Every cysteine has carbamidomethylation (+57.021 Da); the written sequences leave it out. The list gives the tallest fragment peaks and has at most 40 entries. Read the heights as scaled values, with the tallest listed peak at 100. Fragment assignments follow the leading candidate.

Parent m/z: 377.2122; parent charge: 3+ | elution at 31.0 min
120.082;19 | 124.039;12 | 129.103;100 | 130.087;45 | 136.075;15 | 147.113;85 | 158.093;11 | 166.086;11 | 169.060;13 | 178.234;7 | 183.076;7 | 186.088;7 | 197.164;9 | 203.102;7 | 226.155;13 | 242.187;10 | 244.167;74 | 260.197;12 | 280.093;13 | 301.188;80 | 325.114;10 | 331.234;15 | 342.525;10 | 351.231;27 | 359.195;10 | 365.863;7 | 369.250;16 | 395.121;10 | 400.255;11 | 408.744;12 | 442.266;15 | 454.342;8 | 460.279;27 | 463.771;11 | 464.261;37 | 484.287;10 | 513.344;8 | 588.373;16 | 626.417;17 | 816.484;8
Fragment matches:
ion	m/z
y1-H2O	129.103
y1-NH3	130.087
y1	147.113
a2	158.093
b2-NH3	169.060
b2	186.088
y2-H2O	242.187
y2	260.197
y3	331.234
y6 2+	351.231
y7 2+	408.744
y4-H2O	442.266
y4	460.279
y8-H2O 2+	463.771
y8-NH3 2+	464.261
y5	588.373
y7	816.484
Candidate sequences:
- NAQDLKEAIK (0.99)
Share of listed intensity explained: 54% | Bond coverage: 8 of 9 | Precursor neutral mass: 1128.615 Da | Residues whose order the peaks leave open: N1-A2

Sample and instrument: Enzyme: trypsin. The instrument was Orbitrap Fusion Lumos, and the fragmentation method was HCD.